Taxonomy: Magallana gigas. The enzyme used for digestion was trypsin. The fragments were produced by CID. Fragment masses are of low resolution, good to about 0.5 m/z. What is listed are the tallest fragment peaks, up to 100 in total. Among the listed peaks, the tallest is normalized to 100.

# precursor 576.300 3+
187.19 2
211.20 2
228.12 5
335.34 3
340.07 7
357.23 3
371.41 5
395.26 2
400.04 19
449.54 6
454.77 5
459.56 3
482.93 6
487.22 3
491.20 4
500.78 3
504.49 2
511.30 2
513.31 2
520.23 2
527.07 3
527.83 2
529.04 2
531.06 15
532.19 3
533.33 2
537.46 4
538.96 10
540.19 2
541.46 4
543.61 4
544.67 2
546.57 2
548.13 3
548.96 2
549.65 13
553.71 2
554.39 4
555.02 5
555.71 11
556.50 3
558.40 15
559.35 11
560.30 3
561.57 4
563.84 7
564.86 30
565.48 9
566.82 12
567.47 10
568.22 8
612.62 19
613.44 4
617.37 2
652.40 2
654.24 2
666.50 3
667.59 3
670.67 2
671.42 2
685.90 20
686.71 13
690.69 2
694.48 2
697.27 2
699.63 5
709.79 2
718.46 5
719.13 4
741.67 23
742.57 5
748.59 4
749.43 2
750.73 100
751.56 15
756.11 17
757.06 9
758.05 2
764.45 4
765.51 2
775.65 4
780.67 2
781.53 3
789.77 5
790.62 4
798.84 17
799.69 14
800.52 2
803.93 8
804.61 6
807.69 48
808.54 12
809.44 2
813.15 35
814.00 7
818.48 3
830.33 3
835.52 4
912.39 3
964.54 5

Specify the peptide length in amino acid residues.
The peptide has 14 residues.

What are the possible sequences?
#1 LNEM[+15.9949]YYVGPIQQKK (confident, 99%)

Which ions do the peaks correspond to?
750.73: y12²⁺; 807.69: y13²⁺; 741.67: y6; 685.90: y11²⁺; 400.04: y7²⁺; 612.62: y10²⁺; 798.84: y7 or y13-H2O²⁺; 531.06: y9²⁺; 538.96: y13³⁺; 742.57: y6+i; 357.23: b3; 504.49: b4

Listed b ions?
b3 and b4.